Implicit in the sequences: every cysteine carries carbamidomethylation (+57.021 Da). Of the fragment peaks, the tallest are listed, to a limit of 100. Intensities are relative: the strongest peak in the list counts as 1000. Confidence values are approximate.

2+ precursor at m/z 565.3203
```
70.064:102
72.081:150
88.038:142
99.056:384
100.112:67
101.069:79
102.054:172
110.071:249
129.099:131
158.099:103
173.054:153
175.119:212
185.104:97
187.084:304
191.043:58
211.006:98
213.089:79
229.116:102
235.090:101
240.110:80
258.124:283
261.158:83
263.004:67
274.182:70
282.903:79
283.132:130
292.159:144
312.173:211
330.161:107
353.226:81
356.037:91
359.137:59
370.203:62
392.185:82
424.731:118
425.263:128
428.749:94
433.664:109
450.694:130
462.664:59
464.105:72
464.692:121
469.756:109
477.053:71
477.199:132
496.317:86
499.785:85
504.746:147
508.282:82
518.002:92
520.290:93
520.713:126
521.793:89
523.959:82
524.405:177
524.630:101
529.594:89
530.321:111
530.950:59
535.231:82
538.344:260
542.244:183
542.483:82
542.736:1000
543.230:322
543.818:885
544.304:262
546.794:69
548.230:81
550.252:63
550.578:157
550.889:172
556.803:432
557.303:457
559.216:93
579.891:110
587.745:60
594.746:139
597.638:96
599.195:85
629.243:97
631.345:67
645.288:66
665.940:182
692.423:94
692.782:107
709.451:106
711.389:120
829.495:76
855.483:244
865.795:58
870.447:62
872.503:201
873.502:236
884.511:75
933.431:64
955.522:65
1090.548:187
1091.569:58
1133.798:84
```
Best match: AWYK[Carbamyl]LIHR (90%)
Modifications: carbamylation on K4
Formula: C54H80N16O11
Explained intensity: 22%
Bonds covered: 6 of 7
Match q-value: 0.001
Measured neutral mass: 1128.626 Da
Order not shown by the fragments: A1-W2
Ions assigned:
- 110.071: immonium H
- 175.119: y1
- 240.110: b2-H2O
- 258.124: b2
- 312.173: y2
- 425.263: y3
- 469.756: b7-NH3(2+)
- 538.344: y4
- 556.803: prec-NH3(2+)
- 557.303: prec-NH3(2+) M+1
- 692.423: y5-NH3
- 709.451: y5
- 855.483: y6-NH3
- 872.503: y6
- 955.522: b7

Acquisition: Sample: Haloferax mediterranei ATCC 33500. Sample details: strain: R-4 (ATCC 33500); material: membrane fraction (detergent micelles); genotype: wild type; treatment: anaerobic with 50 mM nitrate (denitrifying); time: 6 days anaerobic incubation; medium: 20% salt water with 0.5% yeast extract; extract: Triton X-100 solubilised membrane proteins; method: reversed-phase peptide LC, positive ESI QTOF, Auto MS/MS. Digestion enzyme: trypsin. Ions fragmented via CID.